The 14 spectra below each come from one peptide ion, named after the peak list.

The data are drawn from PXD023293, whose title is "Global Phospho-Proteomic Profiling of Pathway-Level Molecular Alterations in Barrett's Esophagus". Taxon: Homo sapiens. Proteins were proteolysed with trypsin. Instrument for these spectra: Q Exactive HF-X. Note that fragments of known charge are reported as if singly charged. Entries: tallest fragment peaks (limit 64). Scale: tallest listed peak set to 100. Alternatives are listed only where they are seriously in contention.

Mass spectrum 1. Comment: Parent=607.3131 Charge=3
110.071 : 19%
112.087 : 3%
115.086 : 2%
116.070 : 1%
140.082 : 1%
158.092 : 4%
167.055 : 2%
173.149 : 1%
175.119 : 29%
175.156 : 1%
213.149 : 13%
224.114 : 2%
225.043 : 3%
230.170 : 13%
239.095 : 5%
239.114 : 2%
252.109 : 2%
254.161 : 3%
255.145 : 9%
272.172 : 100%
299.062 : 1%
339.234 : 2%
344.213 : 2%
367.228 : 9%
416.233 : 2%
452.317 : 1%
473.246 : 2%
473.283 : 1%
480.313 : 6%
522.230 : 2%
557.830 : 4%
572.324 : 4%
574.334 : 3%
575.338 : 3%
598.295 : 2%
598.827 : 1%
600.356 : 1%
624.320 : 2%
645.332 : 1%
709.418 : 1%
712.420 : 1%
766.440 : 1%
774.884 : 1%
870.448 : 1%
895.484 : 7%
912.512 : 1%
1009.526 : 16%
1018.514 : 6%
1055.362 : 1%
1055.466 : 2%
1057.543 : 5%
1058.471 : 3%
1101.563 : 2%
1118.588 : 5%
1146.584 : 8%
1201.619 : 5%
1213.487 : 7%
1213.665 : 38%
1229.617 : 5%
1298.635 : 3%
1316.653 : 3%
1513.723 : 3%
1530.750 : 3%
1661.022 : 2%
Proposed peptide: [TMT6plex]-HLQTGENHTSVDPR
Assignment confidence: 0.99
Explained intensity: 65%
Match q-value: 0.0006
From protein: Pre-mRNA-processing factor 6 (PRPF6, O94906)
Neutral mass: 1818.917 Da
Residues whose order the peaks leave open: Q3-T4, S10-D12
Peaks accounted for:
110.07	imm H
112.09	imm R-NH3
158.09	y(1)-NH3
175.12	y(1)
224.11	int(NH-CO)
230.17	tag ion
239.11	int(HT)
252.11	int(NH)
254.16	y(2)-H2O
255.15	y(2)-NH3
272.17	y(2)
339.23	a(1)
367.23	b(1)
452.32	a(2)
480.31	b(2)
624.32	b(9)^2+
709.42	b(4)
766.44	b(5)
774.88	b(12)^2+
895.48	b(6)
1009.53	b(7)
1118.59	a(8)
1146.58	b(8)
1229.62	b(9)-H2O
1316.65	b(10)-H2O
1530.75	b(12)-H2O

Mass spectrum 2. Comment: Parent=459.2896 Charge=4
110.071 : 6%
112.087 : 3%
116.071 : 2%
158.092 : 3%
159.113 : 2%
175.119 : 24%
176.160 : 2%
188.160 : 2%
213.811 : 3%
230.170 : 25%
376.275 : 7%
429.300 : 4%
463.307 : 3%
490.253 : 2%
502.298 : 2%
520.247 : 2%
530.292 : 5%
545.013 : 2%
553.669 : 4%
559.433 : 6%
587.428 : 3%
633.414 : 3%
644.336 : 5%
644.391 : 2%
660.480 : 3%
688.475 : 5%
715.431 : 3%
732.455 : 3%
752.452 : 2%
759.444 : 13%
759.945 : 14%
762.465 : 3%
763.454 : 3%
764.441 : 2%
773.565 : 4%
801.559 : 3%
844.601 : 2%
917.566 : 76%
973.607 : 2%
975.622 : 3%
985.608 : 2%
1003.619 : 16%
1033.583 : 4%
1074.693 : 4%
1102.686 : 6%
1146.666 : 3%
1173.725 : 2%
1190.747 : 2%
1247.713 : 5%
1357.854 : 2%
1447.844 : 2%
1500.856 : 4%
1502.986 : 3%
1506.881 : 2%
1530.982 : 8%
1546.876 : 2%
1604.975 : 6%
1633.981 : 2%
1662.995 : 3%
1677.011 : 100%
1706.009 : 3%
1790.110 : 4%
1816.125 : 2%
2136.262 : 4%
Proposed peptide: [TMT6plex]-K[TMT6plex]TLDSVAK[TMT6plex]ER
Assignment confidence: 0.99
Explained intensity: 48%
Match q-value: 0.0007
From protein: Prelamin-A/C (LMNA, P02545)
Neutral mass: 1833.129 Da
Residues whose order the peaks leave open: D4-S5
Peaks accounted for:
112.09	imm R-NH3
158.09	y(1)-NH3
175.12	y(1)
230.17	tag ion
559.43	a(1)
587.43	b(1)
644.39	y(3)-NH3
660.48	a(2)
688.48	b(2)
715.43	y(4)-NH3
732.46	y(4)
773.57	a(3)
801.56	b(3)
917.57	parent^2+
975.62	a(5)
985.61	b(5)-H2O
1003.62	b(5)
1033.58	y(7)
1074.69	a(6)
1102.69	b(6)
1146.67	y(8)
1173.73	b(7)
1247.71	y(9)
1502.99	a(8)
1530.98	b(8)

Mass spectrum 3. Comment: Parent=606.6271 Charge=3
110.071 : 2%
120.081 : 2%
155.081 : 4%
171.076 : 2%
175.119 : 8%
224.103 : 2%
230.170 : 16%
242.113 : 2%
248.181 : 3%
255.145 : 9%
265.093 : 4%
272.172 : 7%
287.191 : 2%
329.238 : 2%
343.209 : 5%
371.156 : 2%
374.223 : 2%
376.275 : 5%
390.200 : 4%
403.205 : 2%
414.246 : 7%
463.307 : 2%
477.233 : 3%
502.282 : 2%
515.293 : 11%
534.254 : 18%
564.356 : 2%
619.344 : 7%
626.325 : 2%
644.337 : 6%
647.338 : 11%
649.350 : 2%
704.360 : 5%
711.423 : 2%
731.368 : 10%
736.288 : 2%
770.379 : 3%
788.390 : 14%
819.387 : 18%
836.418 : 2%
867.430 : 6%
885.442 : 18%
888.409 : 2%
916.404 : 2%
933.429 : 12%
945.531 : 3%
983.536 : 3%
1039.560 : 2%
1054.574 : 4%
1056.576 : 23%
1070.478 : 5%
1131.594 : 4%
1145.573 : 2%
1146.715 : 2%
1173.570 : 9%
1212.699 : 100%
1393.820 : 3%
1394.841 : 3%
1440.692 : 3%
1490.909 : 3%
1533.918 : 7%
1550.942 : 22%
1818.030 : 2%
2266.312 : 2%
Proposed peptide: [TMT6plex]-C[Carbamidomethyl]SGIGDNPGSETAAPR
Assignment confidence: 0.99
Explained intensity: 47%
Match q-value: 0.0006
From protein: Lipopolysaccharide-responsive and beige-like anchor protein (LRBA, P50851)
Neutral mass: 1816.859 Da
Residues whose order the peaks leave open: none
Peaks accounted for:
155.08	int(PG)
175.12	y(1)
224.10	int(PGS-H2O)
230.17	tag ion
242.11	int(PGS)
255.15	y(2)-NH3
272.17	y(2)
343.21	y(3)
371.16	int(PGSE)
390.20	b(1)
414.25	y(4)
477.23	b(2)
515.29	y(5)
534.25	b(3)
619.34	a(4)
626.33	y(6)-H2O
644.34	y(6)
647.34	b(4)
704.36	b(5)
731.37	y(7)
770.38	y(8)-H2O
788.39	y(8)
819.39	b(6)
867.43	y(9)-H2O
885.44	y(9)
916.40	b(7)-NH3
933.43	b(7)
1070.48	b(9)-NH3

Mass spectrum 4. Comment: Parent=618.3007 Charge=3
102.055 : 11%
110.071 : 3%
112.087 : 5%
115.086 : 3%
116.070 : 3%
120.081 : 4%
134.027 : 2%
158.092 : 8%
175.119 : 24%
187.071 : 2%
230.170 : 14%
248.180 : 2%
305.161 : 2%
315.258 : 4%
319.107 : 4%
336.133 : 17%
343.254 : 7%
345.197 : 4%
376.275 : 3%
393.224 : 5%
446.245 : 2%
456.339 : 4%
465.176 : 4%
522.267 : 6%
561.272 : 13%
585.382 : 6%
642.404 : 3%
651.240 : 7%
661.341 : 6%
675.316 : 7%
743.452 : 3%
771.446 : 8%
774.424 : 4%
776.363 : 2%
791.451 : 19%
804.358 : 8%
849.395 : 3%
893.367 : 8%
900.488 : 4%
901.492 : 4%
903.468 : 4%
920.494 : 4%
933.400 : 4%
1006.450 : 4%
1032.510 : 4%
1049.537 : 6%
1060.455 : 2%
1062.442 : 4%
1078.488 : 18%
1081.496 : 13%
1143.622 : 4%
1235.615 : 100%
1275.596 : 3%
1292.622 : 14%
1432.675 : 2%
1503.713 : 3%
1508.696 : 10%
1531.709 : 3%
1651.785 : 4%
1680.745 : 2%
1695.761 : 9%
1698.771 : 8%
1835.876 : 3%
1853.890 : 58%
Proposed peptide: [TMT6plex]-DTDNEEEIREAFR
Assignment confidence: 0.99
Explained intensity: 38%
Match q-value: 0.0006
From protein: Calmodulin-like protein 3 (CALML3, P27482)
Neutral mass: 1851.880 Da
Residues whose order the peaks leave open: I8-R9
Peaks accounted for:
102.06	imm E
112.09	imm R-NH3
120.08	imm F
158.09	y(1)-NH3
175.12	y(1)
230.17	tag ion
305.16	y(2)-NH3
345.20	b(1)
393.22	y(3)
446.25	b(2)
522.27	y(4)
561.27	b(3)
661.34	y(5)-NH3
675.32	b(4)
774.42	y(6)-NH3
776.36	a(5)
791.45	y(6)
804.36	b(5)
903.47	y(7)-NH3
920.49	y(7)
933.40	b(6)
1032.51	y(8)-NH3
1049.54	y(8)
1062.44	b(7)
1275.60	y(10)-NH3
1292.62	y(10)
1503.71	a(11)
1508.70	y(12)
1531.71	b(11)

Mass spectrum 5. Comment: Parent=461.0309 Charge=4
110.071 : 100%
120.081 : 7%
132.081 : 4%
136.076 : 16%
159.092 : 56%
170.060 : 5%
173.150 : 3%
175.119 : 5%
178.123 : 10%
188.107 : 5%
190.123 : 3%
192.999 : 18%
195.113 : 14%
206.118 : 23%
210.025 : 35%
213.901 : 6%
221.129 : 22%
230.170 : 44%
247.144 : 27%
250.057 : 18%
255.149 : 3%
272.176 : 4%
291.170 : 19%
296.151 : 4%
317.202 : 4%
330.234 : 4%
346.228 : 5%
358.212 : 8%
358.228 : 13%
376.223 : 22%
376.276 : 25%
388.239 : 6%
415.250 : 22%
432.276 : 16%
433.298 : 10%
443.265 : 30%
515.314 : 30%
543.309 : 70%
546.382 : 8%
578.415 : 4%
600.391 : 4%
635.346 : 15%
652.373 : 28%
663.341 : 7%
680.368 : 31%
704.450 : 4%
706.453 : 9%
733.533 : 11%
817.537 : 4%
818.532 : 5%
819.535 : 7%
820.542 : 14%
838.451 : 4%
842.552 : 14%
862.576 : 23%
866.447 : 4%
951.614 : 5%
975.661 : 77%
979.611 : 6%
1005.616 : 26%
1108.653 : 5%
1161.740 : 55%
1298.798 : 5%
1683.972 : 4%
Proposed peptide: [TMT6plex]-QGQHWLEK[TMT6plex]K[TMT6plex]
Assignment confidence: 0.99
Explained intensity: 56%
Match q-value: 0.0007
From protein: Signal peptidase complex catalytic subunit SEC11A (SEC11A, P67812)
Neutral mass: 1840.094 Da
Residues whose order the peaks leave open: none
Peaks accounted for:
110.07	imm H
159.09	imm W
230.17	tag ion
330.23	a(1)
358.23	b(1)
376.28	y(1)
415.25	b(2)
515.31	a(3)
543.31	b(3)
600.39	int(LEK[TMT6plex])
652.37	a(4)
663.34	b(4)-NH3
680.37	b(4)
733.53	y(2)
838.45	a(5)
862.58	y(3)
866.45	b(5)
975.66	y(4)
1161.74	y(5)
1298.80	y(6)

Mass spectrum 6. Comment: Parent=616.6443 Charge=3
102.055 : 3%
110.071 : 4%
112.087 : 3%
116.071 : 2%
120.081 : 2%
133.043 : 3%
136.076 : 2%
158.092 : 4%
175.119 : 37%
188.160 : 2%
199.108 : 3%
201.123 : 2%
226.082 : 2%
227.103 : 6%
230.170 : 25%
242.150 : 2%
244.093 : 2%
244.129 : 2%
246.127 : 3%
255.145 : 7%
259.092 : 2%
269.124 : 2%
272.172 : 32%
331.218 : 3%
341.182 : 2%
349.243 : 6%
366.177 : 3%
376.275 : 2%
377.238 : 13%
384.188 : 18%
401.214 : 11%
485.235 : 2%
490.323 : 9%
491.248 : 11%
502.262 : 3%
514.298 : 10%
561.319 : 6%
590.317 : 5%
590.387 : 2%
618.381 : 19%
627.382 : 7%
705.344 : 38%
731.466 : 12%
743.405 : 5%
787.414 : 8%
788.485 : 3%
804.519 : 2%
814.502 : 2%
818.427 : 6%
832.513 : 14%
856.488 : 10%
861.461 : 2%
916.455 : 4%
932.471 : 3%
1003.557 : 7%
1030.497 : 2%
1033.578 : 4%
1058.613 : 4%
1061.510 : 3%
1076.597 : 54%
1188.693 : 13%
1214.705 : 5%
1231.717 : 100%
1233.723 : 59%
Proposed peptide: [TMT6plex]-TC[Carbamidomethyl]VDINEC[Carbamidomethyl]LLEPR
Assignment confidence: 0.99
Explained intensity: 37%
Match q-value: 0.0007
From protein: Fibrillin-1 (FBN1, P35555)
Neutral mass: 1846.911 Da
Residues whose order the peaks leave open: none
Peaks accounted for:
102.06	imm E
112.09	imm R-NH3
133.04	imm C(cam)
158.09	y(1)-NH3
175.12	y(1)
230.17	tag ion
255.15	y(2)-NH3
272.17	y(2)
331.22	b(1)
384.19	y(3)-NH3
401.21	y(3)
491.25	b(2)
514.30	y(4)
590.32	b(3)
627.38	y(5)
705.34	b(4)
787.41	y(6)
818.43	b(5)
916.46	y(7)
932.47	b(6)
1030.50	y(8)
1061.51	b(7)

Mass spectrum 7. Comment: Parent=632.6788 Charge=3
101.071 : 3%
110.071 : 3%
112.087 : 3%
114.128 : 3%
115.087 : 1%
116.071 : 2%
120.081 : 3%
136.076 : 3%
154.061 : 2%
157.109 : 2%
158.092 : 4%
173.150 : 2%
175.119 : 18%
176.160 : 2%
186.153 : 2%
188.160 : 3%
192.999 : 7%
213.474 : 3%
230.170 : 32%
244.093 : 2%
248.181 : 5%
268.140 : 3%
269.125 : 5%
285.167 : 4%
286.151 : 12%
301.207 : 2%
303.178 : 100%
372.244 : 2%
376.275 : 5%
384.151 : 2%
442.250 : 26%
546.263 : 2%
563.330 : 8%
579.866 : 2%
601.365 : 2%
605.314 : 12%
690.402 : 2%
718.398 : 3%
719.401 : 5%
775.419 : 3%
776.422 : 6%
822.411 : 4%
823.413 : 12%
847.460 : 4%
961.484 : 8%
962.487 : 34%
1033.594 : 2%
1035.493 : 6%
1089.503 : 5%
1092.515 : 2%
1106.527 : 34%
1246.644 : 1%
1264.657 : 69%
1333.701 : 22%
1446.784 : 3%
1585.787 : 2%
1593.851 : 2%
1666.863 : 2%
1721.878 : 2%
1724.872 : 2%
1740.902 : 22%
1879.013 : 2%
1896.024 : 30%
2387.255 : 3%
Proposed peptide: [TMT6plex]-SEETK[TMT6plex]GQDIFQR
Assignment confidence: 0.90
Explained intensity: 43%
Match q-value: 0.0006
From protein: DnaJ homolog subfamily C member 13 (DNAJC13, O75165)
Neutral mass: 1895.015 Da
Residues whose order the peaks leave open: S1-K5, G6-D8
Peaks accounted for:
101.07	imm Q
112.09	imm R-NH3
120.08	imm F
157.11	y(1)-H2O
158.09	y(1)-NH3
175.12	y(1)
230.17	tag ion
285.17	y(2)-H2O
286.15	y(2)-NH3
303.18	y(2)
563.33	y(4)
1033.59	b(5)
1333.70	b(8)
1446.78	b(9)
1593.85	b(10)
1896.02	parent

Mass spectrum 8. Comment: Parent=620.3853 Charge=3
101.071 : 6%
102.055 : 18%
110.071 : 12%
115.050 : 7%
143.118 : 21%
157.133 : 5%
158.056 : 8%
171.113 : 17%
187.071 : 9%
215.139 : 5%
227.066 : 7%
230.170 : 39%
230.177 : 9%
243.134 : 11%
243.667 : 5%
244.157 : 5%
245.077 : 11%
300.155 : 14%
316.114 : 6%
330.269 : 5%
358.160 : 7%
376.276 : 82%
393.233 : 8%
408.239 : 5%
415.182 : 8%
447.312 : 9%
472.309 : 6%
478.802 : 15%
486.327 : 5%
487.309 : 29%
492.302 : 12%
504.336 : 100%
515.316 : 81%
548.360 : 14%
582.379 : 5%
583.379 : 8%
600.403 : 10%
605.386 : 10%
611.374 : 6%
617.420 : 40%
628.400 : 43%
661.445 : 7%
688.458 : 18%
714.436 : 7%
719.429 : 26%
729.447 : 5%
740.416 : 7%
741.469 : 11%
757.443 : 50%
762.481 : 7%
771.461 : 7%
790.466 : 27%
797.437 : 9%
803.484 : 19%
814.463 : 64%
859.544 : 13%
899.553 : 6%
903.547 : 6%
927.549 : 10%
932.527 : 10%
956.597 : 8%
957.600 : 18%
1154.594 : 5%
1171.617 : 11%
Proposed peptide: [TMT6plex]-YVINAIPPTLTAK[TMT6plex]
Assignment confidence: 0.99
Explained intensity: 26%
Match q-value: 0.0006
From protein: Amine oxidase [flavin-containing] A (MAOA, P21397)
Neutral mass: 1858.134 Da
Residues whose order the peaks leave open: P8-T9
Peaks accounted for:
230.17	tag ion
376.28	y(1)
393.23	b(1)
447.31	y(2)
478.80	y(7)^2+
492.30	b(2)
548.36	y(3)
605.39	b(3)
661.45	y(4)
719.43	b(4)
790.47	b(5)
859.54	y(6)
903.55	b(6)
956.60	y(7)

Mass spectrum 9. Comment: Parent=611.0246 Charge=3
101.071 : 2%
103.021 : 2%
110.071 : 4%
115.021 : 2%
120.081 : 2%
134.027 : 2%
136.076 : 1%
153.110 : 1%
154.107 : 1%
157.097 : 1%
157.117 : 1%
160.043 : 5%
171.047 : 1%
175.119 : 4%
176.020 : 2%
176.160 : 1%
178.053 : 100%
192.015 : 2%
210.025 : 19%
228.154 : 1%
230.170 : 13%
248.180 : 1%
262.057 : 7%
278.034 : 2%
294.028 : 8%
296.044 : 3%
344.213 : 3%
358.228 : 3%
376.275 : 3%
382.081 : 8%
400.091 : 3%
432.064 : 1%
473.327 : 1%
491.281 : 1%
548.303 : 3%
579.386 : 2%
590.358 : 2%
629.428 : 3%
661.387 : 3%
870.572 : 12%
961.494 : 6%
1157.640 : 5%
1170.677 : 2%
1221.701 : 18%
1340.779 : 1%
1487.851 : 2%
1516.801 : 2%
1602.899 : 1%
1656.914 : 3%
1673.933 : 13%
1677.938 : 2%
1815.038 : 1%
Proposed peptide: [TMT6plex]-NFGIGQDIQPK[TMT6plex]R
Assignment confidence: 0.90
Explained intensity: 19%
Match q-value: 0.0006
From protein: Large ribosomal subunit protein eL8 (RPL7A, P62424)
Neutral mass: 1830.052 Da
Residues whose order the peaks leave open: G5-D7, I8-Q9, P10-K11
Peaks accounted for:
101.07	imm Q
120.08	imm F
175.12	y(1)
230.17	tag ion
344.21	b(1)
491.28	b(2)
548.30	b(3)
629.43	y(3)
661.39	b(4)
870.57	y(5)
961.49	b(7)
1170.68	y(8)
1340.78	y(10)
1487.85	y(11)

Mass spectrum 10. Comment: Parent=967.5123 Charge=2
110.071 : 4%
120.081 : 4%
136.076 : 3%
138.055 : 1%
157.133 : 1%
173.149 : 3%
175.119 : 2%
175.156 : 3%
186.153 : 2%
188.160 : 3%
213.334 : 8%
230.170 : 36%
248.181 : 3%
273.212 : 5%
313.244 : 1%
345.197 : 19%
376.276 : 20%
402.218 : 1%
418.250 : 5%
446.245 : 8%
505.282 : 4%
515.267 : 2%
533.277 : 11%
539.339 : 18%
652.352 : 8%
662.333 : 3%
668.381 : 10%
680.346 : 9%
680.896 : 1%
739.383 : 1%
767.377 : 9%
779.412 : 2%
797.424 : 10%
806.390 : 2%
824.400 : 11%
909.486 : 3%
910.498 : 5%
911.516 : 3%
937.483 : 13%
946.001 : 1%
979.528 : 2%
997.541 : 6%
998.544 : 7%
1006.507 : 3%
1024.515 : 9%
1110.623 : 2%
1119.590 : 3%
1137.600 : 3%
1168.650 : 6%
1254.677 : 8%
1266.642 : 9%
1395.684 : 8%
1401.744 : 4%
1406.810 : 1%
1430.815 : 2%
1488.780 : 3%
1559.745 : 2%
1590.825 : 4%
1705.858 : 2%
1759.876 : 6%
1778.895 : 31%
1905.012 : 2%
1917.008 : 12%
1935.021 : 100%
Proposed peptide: [TMT6plex]-DTSFSGLSLEEYK[TMT6plex]
Assignment confidence: 0.99
Explained intensity: 56%
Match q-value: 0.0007
From protein: Ubiquinol-cytochrome c reductase complex assembly factor 2 (UQCC2, Q9BRT2)
Neutral mass: 1933.010 Da
Residues whose order the peaks leave open: none
Peaks accounted for:
120.08	imm F
136.08	imm Y
230.17	tag ion
345.20	b(1)
376.28	y(1)
418.25	a(2)
446.25	b(2)
505.28	a(3)
515.27	b(3)-H2O
533.28	b(3)
539.34	y(2)
652.35	a(4)
662.33	b(4)-H2O
668.38	y(3)
680.35	b(4)
739.38	a(5)
767.38	b(5)
779.41	y(4)-H2O
797.42	y(4)
806.39	b(6)-H2O
824.40	b(6)
909.49	a(7)
937.48	b(7)
979.53	y(6)-H2O
997.54	y(6)
998.54	y(6) iso1
1006.51	b(8)-H2O
1024.52	b(8)
1110.62	y(7)
1119.59	b(9)-H2O
1137.60	b(9)
1254.68	y(9)
1266.64	b(10)
1395.68	b(11)
1401.74	y(10)
1488.78	y(11)

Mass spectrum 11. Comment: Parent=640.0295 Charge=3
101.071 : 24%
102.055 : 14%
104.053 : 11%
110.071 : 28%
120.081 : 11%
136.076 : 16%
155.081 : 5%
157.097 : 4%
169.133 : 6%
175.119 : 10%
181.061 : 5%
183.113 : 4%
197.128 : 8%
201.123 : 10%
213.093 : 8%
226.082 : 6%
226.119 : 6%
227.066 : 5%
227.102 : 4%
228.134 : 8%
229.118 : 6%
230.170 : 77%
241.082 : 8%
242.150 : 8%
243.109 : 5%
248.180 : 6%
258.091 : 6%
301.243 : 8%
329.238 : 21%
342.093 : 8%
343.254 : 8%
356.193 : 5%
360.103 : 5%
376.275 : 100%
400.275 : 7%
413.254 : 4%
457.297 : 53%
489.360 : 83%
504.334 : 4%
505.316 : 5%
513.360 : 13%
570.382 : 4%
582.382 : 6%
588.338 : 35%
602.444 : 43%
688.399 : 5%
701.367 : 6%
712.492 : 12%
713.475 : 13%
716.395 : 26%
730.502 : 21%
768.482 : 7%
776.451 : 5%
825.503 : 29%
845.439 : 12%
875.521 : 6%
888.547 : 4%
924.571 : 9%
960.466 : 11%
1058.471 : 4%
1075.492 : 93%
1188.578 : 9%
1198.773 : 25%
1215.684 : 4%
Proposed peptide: [TMT6plex]-VQMQEDDIQLLK[TMT6plex]
Assignment confidence: 0.99
Explained intensity: 69%
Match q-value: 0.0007
From protein: Echinoderm microtubule-associated protein-like 1 (EML1, O00423)
Neutral mass: 1917.067 Da
Residues whose order the peaks leave open: none
Peaks accounted for:
101.07	imm Q
102.06	imm E
104.05	imm M
201.12	int(DI-CO)
229.12	int(DI)
230.17	tag ion
242.15	int(IQ)
301.24	a(1)
329.24	b(1)
342.09	int(EDD-H2O)
360.10	int(EDD)
376.28	y(1)
457.30	b(2)
489.36	y(2)
588.34	b(3)
602.44	y(3)
688.40	a(4)
712.49	y(4)-H2O
713.48	y(4)-NH3
716.40	b(4)
730.50	y(4)
845.44	b(5)
960.47	b(6)
1058.47	b(7)-NH3
1075.49	b(7)
1188.58	b(8)

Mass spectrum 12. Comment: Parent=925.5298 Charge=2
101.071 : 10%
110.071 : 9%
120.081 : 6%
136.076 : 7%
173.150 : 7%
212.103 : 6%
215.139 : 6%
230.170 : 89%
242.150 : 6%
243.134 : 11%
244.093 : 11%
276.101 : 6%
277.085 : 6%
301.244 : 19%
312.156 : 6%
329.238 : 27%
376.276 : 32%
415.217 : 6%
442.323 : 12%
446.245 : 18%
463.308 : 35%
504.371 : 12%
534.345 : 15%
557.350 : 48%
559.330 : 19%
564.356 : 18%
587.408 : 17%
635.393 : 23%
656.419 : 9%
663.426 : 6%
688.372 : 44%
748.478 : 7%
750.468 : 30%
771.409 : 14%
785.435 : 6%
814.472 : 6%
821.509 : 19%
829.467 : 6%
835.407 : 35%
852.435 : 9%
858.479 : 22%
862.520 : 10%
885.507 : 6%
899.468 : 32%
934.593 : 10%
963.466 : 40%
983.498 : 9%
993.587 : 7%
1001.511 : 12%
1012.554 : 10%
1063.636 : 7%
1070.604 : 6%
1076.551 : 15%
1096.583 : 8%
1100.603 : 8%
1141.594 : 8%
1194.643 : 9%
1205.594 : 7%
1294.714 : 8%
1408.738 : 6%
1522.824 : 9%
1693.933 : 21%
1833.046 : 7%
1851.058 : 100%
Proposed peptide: [TMT6plex]-VLDVSDLESVTSK[TMT6plex]
Assignment confidence: 0.99
Explained intensity: 33%
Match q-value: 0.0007
From protein: Protein phosphatase Slingshot homolog 3 (SSH3, Q8TE77)
Neutral mass: 1849.045 Da
Residues whose order the peaks leave open: S5-D6, L7-E8
Peaks accounted for:
230.17	tag ion
301.24	a(1)
329.24	b(1)
376.28	y(1)
415.22	int(LDVS)
442.32	b(2)
463.31	y(2)
557.35	b(3)
564.36	y(3)
656.42	b(4)
663.43	y(4)
858.48	b(6)
1100.60	b(8)
1194.64	y(9)
1408.74	y(11)

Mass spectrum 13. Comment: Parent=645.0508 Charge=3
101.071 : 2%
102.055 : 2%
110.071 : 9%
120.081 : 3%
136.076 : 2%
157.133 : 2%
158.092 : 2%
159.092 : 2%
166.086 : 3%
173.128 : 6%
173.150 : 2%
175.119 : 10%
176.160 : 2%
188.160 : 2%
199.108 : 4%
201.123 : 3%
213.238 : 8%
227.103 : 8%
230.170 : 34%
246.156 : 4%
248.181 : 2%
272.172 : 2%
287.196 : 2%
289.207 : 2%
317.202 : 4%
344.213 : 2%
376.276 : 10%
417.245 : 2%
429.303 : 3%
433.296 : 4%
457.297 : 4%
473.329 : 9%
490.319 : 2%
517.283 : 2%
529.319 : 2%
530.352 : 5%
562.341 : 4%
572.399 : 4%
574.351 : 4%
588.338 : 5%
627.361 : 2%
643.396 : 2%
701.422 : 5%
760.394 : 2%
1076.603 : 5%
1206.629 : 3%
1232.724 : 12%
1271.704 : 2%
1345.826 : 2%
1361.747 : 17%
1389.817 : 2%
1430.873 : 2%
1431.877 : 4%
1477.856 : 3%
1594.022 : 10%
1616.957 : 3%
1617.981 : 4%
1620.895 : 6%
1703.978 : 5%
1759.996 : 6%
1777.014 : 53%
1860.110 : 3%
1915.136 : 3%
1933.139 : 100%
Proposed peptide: [TMT6plex]-SWGTEK[TMT6plex]VDVPK[TMT6plex]
Assignment confidence: 0.90
Explained intensity: 44%
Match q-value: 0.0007
From protein: Pseudouridylate synthase 1 homolog (PUS1, Q9Y606)
Neutral mass: 1932.131 Da
Residues whose order the peaks leave open: G3-V7
Peaks accounted for:
102.06	imm E
159.09	imm W
230.17	tag ion
289.21	a(1)
317.20	b(1)
344.21	y(4)^2+
376.28	y(1)
473.33	y(2)
572.40	y(3)
1361.75	b(8)
1430.87	y(9)
1616.96	y(10)
1933.14	parent

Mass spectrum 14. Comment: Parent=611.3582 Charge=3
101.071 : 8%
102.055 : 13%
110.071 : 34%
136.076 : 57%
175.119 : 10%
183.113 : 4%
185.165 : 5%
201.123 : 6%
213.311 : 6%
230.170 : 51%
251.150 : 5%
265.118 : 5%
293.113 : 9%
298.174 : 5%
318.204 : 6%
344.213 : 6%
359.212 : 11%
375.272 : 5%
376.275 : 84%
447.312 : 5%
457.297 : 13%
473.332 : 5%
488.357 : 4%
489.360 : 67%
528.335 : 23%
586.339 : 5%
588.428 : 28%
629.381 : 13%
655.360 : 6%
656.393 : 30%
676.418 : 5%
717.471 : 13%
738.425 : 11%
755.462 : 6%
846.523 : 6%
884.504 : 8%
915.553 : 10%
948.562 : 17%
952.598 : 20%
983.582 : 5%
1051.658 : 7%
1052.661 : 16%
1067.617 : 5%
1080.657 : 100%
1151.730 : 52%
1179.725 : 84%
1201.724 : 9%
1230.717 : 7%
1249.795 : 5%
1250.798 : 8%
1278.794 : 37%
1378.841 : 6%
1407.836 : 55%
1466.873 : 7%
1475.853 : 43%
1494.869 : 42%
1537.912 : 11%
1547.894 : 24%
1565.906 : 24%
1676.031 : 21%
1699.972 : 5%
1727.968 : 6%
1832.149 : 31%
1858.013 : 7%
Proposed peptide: [TMT6plex]-NLAQVEPLHAEILR
Assignment confidence: 0.90
Explained intensity: 19%
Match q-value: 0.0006
From protein: ABC-type organic anion transporter ABCA8 (ABCA8, O94911)
Neutral mass: 1831.053 Da
Residues whose order the peaks leave open: P7-L8, H9-L13
Peaks accounted for:
101.07	imm Q
102.06	imm E
110.07	imm H
175.12	y(1)
230.17	tag ion
344.21	b(1)
457.30	b(2)
528.34	b(3)
656.39	b(4)
738.43	y(6)
755.46	b(5)
884.50	b(6)
948.56	y(8)